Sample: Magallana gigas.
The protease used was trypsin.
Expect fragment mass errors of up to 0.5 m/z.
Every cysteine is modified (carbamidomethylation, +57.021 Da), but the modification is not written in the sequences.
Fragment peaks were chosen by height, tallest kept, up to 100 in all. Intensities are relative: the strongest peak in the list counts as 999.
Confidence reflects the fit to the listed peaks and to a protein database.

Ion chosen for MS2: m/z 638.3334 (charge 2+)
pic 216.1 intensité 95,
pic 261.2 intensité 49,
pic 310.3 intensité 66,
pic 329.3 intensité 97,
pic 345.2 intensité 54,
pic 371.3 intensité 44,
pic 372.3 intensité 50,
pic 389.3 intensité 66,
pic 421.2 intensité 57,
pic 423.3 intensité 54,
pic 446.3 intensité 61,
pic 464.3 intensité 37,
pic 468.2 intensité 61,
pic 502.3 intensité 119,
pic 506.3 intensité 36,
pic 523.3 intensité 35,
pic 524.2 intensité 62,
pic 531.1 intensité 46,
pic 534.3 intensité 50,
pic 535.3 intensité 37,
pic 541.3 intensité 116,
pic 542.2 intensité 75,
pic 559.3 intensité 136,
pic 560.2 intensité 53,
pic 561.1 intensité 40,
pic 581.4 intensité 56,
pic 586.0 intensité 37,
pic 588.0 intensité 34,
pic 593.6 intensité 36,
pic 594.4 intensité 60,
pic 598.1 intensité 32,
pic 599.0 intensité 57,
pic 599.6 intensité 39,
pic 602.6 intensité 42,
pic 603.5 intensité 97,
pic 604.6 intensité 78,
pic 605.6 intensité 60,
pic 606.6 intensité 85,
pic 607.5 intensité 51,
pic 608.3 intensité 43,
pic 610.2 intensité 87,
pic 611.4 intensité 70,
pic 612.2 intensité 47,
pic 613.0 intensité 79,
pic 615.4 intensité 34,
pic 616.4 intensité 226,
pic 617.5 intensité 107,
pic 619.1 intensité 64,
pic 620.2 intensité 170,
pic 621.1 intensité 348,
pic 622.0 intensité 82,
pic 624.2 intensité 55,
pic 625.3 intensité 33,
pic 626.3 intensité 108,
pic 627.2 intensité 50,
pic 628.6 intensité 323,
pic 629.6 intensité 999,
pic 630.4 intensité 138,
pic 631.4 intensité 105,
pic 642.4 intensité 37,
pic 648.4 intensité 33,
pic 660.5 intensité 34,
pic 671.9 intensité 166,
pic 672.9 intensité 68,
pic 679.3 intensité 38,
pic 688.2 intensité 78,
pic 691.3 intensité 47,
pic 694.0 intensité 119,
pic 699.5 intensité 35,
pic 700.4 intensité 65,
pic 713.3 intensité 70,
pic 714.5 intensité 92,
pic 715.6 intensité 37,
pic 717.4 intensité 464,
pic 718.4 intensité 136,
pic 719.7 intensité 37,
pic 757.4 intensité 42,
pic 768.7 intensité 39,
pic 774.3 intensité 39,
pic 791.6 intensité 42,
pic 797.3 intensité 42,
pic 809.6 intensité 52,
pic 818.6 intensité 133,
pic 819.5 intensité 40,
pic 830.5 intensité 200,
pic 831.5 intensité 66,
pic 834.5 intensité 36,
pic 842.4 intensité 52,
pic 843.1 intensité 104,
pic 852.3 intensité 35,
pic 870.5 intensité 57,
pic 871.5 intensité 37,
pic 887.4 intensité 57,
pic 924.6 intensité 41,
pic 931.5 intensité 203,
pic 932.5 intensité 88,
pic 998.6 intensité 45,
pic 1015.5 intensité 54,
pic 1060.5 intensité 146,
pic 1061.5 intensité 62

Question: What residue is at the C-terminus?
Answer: Lysine, symbol K.

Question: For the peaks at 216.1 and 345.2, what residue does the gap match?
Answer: The residue mass of glutamate (E) is 129.0, which matches the gap of 129.1.

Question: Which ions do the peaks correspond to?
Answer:
| m/z | ion |
|---|---|
| 261.2 | y2 |
| 389.3 | y3 |
| 502.3 | y4 |
| 616.4 | y5 |
| 717.4 | y6 |
| 830.5 | y7 |
| 931.5 | y8 |
| 1060.5 | y9 |
| 216.1 | b2 |
| 345.2 | b3 |
| 446.3 | b4 |
| 559.3 | b5 |
| 774.3 | b7 |
| 887.4 | b8 |
| 1015.5 | b9 |
| 700.4 | y6-NH3 |
| 541.3 | b5-H2O |
| 642.4 | b6-H2O |
| 757.4 | b7-NH3 |
| 870.5 | b8-NH3 |
| 629.6 | precursor-H2O 2+ |
| 560.2 | b5 iso1 |
| 617.5 | y5 iso1 |
| 718.4 | y6 iso1 |
| 831.5 | y7 iso1 |
| 871.5 | b8-NH3 iso1 |
| 932.5 | y8 iso1 |
| 1061.5 | y9 iso1 |

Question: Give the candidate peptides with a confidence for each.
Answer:
- TNETLTNLQNK: 0.99

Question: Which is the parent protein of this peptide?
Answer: Tumor protein D54 (CGI_10024680, K1R5P2), residues 147 to 157; it is shared, with other genes numbering 2.

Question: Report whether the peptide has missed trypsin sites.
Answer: Zero missed sites.

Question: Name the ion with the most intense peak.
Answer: m/z 629.6 is identified as precursor-H2O 2+, representing the whole peptide after loss of water.

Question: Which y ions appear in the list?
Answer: y2, y3, y4, y5, y6, y7, y8 and y9.